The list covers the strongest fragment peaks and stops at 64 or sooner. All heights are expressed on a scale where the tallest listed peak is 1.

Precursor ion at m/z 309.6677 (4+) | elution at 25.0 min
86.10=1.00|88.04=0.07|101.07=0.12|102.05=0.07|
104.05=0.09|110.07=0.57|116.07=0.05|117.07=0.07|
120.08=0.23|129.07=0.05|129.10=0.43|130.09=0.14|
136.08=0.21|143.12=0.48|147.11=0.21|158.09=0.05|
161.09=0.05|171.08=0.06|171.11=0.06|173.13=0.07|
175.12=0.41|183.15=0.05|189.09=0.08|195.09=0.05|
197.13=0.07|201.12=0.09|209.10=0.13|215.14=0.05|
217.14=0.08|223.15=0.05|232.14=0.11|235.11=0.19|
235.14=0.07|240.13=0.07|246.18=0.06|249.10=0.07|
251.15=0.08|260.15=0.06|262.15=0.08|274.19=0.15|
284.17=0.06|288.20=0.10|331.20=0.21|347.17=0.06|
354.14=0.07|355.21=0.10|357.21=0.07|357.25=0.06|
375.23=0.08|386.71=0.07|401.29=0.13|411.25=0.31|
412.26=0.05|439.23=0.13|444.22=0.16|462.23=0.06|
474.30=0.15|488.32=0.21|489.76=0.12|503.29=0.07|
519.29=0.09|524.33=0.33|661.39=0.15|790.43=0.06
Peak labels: 86.10 imm. L/I; 102.05 imm. E; 110.07 imm. H; 117.07 a2; 143.12 int. GI-CO; 158.09 y1-NH3; 161.09 int. TS-CO; 171.08 int. TS-H2O; 171.11 int. GI; 175.12 y1; 189.09 int. TS; 197.13 int. IT-H2O; 215.14 int. IT; 223.15 int. HL-CO; 240.13 b3-H2O; 251.15 int. HL; 274.19 y2; 331.20 y5^2+; 354.14 int. SEH; 386.71 y6-H2O^2+; 411.25 y3; 439.23 y7^2+; 489.76 y8^2+; 524.33 y4; 661.39 y5; 790.43 y6
Interpretation: SGITSEHLHVR - high, 99%
Formula: C52H86N18O17
Theoretical neutral mass: 1234.6418 Da
Error: -0.1 ppm
Matched intensity: 54%
Order not fixed by the main ion series: S1-I3

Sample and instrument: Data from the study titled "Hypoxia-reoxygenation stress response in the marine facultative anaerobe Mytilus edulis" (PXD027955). The sample originates from Mytilus edulis. Digest: trypsin. MS/MS acquired on Q Exactive.